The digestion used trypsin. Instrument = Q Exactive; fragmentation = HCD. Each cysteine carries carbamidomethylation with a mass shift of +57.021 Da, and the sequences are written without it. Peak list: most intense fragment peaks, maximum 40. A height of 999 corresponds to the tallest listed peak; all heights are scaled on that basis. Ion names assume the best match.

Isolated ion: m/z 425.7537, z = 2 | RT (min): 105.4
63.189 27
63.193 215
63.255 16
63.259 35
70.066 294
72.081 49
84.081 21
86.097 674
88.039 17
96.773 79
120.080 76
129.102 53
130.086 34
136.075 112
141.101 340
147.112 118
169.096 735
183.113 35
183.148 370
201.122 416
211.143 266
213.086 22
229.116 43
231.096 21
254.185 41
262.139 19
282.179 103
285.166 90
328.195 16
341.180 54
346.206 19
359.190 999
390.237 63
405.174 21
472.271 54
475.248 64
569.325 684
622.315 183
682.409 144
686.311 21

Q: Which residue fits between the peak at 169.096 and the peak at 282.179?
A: Difference 113.083, in line with leucine or isoleucine (L/I) (residue mass 113.084).

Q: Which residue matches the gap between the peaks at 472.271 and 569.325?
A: The observed gap, 97.054, agrees with the residue mass of proline (P), 97.053.

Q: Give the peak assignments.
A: 147.112 [y1+ +K], 262.139 [y2+ +D], 359.190 [y3+ +P], 472.271 [y4+ +I], 569.325 [y5+ +P], 285.166 [y5++], 682.409 [y6+ +I], 390.237 [y7++ +P], 169.096 [b2+ +AP], 282.179 [b3+ +I], 129.102 [y1-H2O+], 130.086 [y1-NH3+], 341.180 [y3-H2O+], 141.101 [a2+], 254.185 [a3+], 183.148 [int. PI-CO], 211.143 [int. PI], 213.086 [int. PD], 70.066 [Imm-P], 84.081 [Imm-K-NH3], 86.097 [Imm-L/I], 88.039 [Imm-D]

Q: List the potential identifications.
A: {"APIPIPDK": 0.99}

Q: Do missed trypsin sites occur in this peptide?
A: None.

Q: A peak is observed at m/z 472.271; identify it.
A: m/z: 472.271 | Ion: y4+ | Description: the last 4 residues (IPDK), charge 1+

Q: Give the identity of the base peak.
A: m/z 359.190 is assigned as y3+, that is, the last 3 residues (PDK), charge 1+.

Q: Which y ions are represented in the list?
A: y1, y2, y3, y4, y5, y6 and y7.